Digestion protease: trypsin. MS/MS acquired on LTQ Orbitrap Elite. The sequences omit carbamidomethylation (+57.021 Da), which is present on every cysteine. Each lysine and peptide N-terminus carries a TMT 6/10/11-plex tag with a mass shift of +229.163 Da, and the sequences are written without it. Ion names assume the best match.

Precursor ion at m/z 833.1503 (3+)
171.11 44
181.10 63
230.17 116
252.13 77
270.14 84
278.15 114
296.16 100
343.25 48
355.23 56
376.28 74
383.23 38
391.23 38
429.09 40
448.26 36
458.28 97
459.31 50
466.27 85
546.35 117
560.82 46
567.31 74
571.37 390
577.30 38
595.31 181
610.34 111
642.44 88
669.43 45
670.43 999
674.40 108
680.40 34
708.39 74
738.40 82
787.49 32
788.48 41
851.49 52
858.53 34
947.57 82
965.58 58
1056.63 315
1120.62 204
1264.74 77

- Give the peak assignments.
  y1 +K (376.28), y3 +SM(ox) (610.34), y4 +Q (738.40), y5 +I (851.49), y8 +PTA (1120.62), y8++ (560.82), b2 +VE (458.28), b3 +L (571.37), b4 +V (670.43), b7 +PPT (965.58), b10 +LGE (1264.74), y2-CH4SO (459.31), y3-CH4SO (546.35), y4-CH4SO (674.40), y5-CH4SO (787.49), y6-CH4SO (858.53), y8-CH4SO (1056.63), b7-H2O (947.57), a4 (642.44), int(LG) (171.11), int(PTA-H2O) (252.13), int(PTA) (270.14), int(PPT-H2O) (278.15), int(PPT) (296.16), int(IPTA) (383.23), int(PPTLG) (466.27), int(PPTLGE) (595.31), tag ion (230.17)

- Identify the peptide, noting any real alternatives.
  VELVPPTLGEIPTAIQSM(ox)K, high, 99%

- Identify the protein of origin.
  ATP synthase F(0) complex subunit g, mitochondrial (Atp5mg, Q6PDU7), residues 36 to 54.

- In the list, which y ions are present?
  y1, y3, y4, y5 and y8.

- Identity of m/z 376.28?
  You are looking at y1 at m/z 376.28, which corresponds to the last residue (K), charge 1+.